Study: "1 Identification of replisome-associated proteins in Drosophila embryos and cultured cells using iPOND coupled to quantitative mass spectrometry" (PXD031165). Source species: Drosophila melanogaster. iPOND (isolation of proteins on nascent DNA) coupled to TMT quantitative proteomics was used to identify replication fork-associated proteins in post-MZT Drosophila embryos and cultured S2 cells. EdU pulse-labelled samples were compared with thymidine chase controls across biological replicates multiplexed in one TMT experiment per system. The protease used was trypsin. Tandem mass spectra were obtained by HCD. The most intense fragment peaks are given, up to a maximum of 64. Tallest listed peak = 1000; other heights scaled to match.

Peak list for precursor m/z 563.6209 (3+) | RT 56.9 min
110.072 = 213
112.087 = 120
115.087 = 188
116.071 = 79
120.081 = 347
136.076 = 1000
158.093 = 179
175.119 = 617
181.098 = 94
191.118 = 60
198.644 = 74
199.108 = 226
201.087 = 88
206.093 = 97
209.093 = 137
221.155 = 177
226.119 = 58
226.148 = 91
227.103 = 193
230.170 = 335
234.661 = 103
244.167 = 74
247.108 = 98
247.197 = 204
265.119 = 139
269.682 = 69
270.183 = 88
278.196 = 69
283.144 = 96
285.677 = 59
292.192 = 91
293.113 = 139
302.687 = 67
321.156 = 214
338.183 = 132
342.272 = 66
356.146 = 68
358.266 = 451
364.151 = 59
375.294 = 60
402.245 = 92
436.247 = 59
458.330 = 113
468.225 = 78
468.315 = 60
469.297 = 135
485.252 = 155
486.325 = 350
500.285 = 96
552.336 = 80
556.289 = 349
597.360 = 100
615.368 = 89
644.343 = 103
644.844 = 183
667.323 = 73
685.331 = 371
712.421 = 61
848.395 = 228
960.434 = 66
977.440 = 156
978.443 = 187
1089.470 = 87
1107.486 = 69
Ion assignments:
| m/z | ion |
|---|---|
| 175.119 | y1 |
| 338.183 | y2 |
| 485.252 | y3 |
| 556.289 | y4 |
| 685.331 | y5 |
| 848.395 | y6 |
| 977.440 | y7 |
| 358.266 | b1 |
| 486.325 | b2 |
| 292.192 | b3++ |
| 712.421 | b4 |
| 158.093 | y1-NH3 |
| 321.156 | y2-NH3 |
| 468.225 | y3-NH3 |
| 667.323 | y5-H2O |
| 468.315 | b2-H2O |
| 469.297 | b2-NH3 |
| 234.661 | b2-H2O++ |
| 458.330 | a2 |
| 199.108 | int. PE-CO |
| 201.087 | int. EA |
| 209.093 | int. PE-H2O |
| 226.119 | int. QP |
| 227.103 | int. PE |
| 265.119 | int. EY-CO |
| 293.113 | int. EY |
| 356.146 | int. PEE |
| 364.151 | int. YEA |
| 112.087 | imm. R-NH3 |
| 120.081 | imm. F |
| 136.076 | imm. Y |
| 230.170 | tag ion |
| 978.443 | y7 M+1 |
Match: (tmt)-KQPEEYEAFYR (prob. 95%)
Formula: C75[13C]4H114N17[15N]O23
Matched intensity: 70%
Bonds covered: 10 of 10
From protein: Heat shock protein 75 kDa, mitochondrial (Trap1, A1Z6L9)
Residues: 420-430
Protein's organism: Drosophila melanogaster
Order not fixed by the main ion series: none